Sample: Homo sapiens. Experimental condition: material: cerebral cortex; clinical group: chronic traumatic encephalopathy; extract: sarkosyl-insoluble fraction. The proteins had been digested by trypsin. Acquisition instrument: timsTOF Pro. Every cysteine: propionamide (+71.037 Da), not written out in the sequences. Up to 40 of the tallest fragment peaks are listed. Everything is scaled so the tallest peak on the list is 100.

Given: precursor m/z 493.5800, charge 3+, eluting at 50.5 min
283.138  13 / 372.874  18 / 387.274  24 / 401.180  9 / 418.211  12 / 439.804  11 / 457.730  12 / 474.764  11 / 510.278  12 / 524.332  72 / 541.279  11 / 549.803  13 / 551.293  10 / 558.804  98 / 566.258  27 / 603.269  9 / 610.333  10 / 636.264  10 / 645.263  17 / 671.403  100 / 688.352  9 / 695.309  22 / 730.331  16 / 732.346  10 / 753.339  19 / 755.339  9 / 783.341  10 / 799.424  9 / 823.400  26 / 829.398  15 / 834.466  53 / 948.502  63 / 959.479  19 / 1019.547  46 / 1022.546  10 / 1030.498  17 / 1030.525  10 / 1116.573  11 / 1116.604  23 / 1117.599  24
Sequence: CSTPANYFHVLR
Reliability: 99%
Mods: only the fixed ones
Formula: C66H99N19O18S
Share of listed intensity explained: 63%
Cleavages seen: 7 of 11
Protein: 2-oxoglutarate dehydrogenase-like, mitochondrial (OGDHL, Q9ULD0)
Location: 818-829
Measured neutral mass: 1477.718 Da
Termini: one end was not made by the enzyme
Order not fixed by the main ion series: C1-T3, V10-R12
Assignments: y3 387.274 | y4 524.332 | y5 671.403 | y6 834.466 | y7 948.502 | y7++ 474.764 | y8 1019.547 | y8++ 510.278 | y9 1116.604 | y9++ 558.804 | y9+++ 372.874 | b6 645.263 | PANYFH internal 730.331 | y9 isotope 1117.599